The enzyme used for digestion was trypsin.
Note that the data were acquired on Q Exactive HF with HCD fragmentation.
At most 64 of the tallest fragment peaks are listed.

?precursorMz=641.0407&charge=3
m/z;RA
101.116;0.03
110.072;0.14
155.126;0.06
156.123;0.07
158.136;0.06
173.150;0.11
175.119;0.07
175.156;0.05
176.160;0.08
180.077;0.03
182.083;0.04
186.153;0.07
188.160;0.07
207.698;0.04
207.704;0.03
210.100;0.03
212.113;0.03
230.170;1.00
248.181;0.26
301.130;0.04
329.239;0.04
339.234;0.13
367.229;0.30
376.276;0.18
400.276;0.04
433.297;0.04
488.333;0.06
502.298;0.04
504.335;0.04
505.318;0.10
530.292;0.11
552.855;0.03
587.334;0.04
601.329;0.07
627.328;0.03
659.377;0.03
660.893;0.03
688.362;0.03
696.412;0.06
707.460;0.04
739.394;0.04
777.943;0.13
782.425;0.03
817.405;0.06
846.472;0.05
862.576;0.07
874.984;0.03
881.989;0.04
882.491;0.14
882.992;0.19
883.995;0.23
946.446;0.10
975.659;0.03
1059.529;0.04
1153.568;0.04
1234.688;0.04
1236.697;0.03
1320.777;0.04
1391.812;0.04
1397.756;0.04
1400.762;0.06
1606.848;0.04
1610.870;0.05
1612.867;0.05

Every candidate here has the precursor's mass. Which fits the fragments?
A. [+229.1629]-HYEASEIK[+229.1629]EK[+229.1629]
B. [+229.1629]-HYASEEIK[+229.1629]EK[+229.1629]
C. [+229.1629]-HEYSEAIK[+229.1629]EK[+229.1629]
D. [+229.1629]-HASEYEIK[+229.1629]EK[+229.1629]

It is B, [+229.1629]-HYASEEIK[+229.1629]EK[+229.1629]. Counting the matched b and y ions gives 14 for A, 18 for B, 9 for C and 11 for D.

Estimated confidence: 0.99
Peak identities:
m/z 376.28: y1
m/z 505.32: y2
m/z 862.58: y3
m/z 975.66: y4
m/z 488.33: y4 2+
m/z 552.86: y5 2+
m/z 1320.78: y7
m/z 660.89: y7 2+
m/z 1391.81: y8
m/z 696.41: y8 2+
m/z 777.94: y9 2+
m/z 367.23: b1
m/z 530.29: b2
m/z 601.33: b3
m/z 688.36: b4
m/z 817.41: b5
m/z 946.45: b6
m/z 1059.53: b7
m/z 339.23: a1
m/z 502.30: a2
m/z 110.07: immonium H
m/z 230.17: cleaved tag